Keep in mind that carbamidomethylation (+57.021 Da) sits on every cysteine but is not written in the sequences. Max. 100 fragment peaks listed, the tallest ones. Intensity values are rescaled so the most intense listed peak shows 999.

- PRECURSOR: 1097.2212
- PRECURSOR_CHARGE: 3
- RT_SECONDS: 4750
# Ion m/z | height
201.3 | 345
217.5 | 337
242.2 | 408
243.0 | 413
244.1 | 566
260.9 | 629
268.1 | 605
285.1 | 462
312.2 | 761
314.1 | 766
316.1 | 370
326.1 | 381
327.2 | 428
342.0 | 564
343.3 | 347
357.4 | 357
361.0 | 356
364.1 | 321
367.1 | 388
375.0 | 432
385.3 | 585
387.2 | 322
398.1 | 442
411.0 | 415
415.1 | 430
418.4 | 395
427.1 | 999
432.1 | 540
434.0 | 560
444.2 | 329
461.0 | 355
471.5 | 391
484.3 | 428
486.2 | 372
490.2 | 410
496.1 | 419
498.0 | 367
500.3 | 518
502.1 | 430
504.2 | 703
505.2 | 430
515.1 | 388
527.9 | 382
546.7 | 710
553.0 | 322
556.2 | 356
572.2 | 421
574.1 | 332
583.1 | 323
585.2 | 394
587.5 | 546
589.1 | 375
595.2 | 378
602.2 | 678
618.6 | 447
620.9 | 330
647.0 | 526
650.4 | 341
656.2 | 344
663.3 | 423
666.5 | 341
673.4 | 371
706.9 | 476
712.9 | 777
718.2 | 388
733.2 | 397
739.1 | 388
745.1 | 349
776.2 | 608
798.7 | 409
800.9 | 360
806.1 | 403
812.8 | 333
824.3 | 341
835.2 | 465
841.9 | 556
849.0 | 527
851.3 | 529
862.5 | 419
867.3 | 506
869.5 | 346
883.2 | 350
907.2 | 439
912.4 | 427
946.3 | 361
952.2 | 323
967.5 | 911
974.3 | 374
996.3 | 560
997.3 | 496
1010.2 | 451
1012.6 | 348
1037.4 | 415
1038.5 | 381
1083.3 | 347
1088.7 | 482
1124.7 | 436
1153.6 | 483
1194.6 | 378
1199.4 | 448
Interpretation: IVTDFYAGELLSVGANVVGSGSWSFDNPFLK
Estimated probability: 90%
Other possibilities: none
Mods: none | Elemental formula: C153H225N35O46 | Calculated mass: 3288.6343 Da | Intensity explained: 10% | Bonds covered: 7 of 30 | From protein: Iron(3+)-hydroxamate-binding protein YxeB (yxeB, P54941) | Protein positions: 59-89 | Taxon: Bacillus subtilis | Measured neutral mass: 3288.642 Da | Order not fixed by the main ion series: I1-T3, D4-G8, L10-S22, S24-F25, D26-N27, P28-K31
Fragment ions: b3 314.1, y4 504.2, y6 733.2, b8 867.3, y8 967.5, b9 996.3, y9 1153.6

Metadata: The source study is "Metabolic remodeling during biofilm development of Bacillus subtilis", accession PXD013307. Organism of origin: Bacillus subtilis subsp. subtilis NCIB 3610 = ATCC 6051 = DSM 10. Digestion: trypsin. Fragmentation by HCD. Low-resolution MS/MS; allow 0.5 m/z on fragment masses.